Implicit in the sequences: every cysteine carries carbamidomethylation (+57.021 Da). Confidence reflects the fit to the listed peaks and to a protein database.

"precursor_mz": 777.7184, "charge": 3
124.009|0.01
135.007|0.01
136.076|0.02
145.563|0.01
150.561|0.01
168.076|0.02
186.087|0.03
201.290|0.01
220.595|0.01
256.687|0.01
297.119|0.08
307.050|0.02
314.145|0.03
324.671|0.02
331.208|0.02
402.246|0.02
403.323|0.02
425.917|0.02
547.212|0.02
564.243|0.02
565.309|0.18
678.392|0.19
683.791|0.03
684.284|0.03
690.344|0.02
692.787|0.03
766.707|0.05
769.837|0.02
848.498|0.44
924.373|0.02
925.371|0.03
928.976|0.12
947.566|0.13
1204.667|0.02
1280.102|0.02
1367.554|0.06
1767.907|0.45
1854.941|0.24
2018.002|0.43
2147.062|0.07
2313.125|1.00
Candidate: QGQYSPMAIEEQVAVIYAGVR with a sodium ion in place of a proton (+21.982 Da); the site is not settled
Match confidence: good
Protein: ATP synthase F(1) complex subunit alpha, mitochondrial (ATP5F1A, P25705)
Taxon: Homo sapiens
Peak identities:
124.009|0.01 (?)
135.007|0.01 (?)
136.076|0.02 (immonium Y)
145.563|0.01 (?)
150.561|0.01 (?)
168.076|0.02 (b2-H2O)
186.087|0.03 (b2)
201.290|0.01 (?)
220.595|0.01 (?)
256.687|0.01 (?)
297.119|0.08 (b3-NH3)
307.050|0.02 (?)
314.145|0.03 (b3)
324.671|0.02 (?)
331.208|0.02 (y3)
402.246|0.02 (y4)
403.323|0.02 (?)
425.917|0.02 (?)
547.212|0.02 (b5-NH3)
564.243|0.02 (b5)
565.309|0.18 (y5)
678.392|0.19 (y6)
683.791|0.03 (?)
684.284|0.03 (?)
690.344|0.02 (?)
692.787|0.03 (?)
766.707|0.05 (?)
769.837|0.02 (?)
848.498|0.44 (y8)
924.373|0.02 (?)
925.371|0.03 (?)
928.976|0.12 (?)
947.566|0.13 (y9)
1204.667|0.02 (y11)
1280.102|0.02 (?)
1367.554|0.06 (b12-NH3)
1767.907|0.45 (y16)
1854.941|0.24 (y17)
2018.002|0.43 (y18)
2147.062|0.07 (?)
2313.125|1.00 (?)

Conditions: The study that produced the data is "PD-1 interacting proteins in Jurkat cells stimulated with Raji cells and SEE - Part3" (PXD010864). The biological source of the sample is Homo sapiens. The sample: strain: Jurkat T cells with Raji B cells; material: cell lysate; extract: Strep-Tactin affinity purification of PD-1 complexes. Digestion protease: trypsin. Spectrometer: Orbitrap Fusion Lumos. Fragments with a clear isotope pattern were recalculated as singly charged ions.